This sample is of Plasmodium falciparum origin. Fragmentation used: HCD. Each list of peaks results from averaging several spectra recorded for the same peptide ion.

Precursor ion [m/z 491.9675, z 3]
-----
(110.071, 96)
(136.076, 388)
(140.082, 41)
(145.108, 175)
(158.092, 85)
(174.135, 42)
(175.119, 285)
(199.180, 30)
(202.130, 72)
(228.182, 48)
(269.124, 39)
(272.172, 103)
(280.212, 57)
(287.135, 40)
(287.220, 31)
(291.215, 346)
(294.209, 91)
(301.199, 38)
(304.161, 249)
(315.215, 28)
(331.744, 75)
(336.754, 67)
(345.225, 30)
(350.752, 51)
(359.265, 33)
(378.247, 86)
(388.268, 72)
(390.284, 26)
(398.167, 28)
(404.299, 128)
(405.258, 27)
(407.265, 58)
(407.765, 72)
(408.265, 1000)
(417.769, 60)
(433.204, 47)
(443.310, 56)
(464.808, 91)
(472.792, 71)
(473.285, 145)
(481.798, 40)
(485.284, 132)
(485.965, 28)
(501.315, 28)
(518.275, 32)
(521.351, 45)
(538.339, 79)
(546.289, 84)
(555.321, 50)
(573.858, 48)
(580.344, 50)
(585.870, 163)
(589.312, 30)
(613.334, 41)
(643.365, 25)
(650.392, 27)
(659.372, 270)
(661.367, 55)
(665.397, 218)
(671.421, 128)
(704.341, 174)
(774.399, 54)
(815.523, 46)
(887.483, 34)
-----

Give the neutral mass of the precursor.
The value is 1472.881 Da, the product of (m/z − 1.00728) and 3.

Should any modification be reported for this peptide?
Yes - an iTRAQ 4-plex tag on the N-terminus and an iTRAQ 4-plex tag on K3.

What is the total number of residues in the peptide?
10 amino acid residues.

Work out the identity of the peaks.
175.119 (y1 +R), 304.161 (y2 +E), 433.204 (y3 +E), 546.289 (y4 +I), 659.372 (y5 +I), 774.399 (y6 +D), 887.483 (y7 +L), 580.344 (y8++ +K(itraq4)), 202.130 (b1 +(itraq4)-G), 315.215 (b2 +I), 294.209 (b3++ +K(itraq4)), 350.752 (b4++ +L), 815.523 (b5 +D), 408.265 (b5++), 464.808 (b6++ +I), 521.351 (b7++ +I), 585.870 (b8++ +E), 650.392 (b9++ +E), 158.092 (y1-NH3), 287.135 (y2-NH3), 174.135 (a1), 287.220 (a2), 485.965 (parent-H2O+++), 501.315 (int K(itraq4)LD), 145.108 (tag ion)

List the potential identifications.
(itraq4)-GIK(itraq4)LDIIEER 99%

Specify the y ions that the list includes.
y1, y2, y3, y4, y5, y6, y7 and y8.

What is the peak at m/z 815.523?
m/z 815.523 represents b5, namely the first 5 residues (GIKLD), charge 1+.

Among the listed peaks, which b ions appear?
b1, b2, b3, b4, b5, b6, b7, b8 and b9.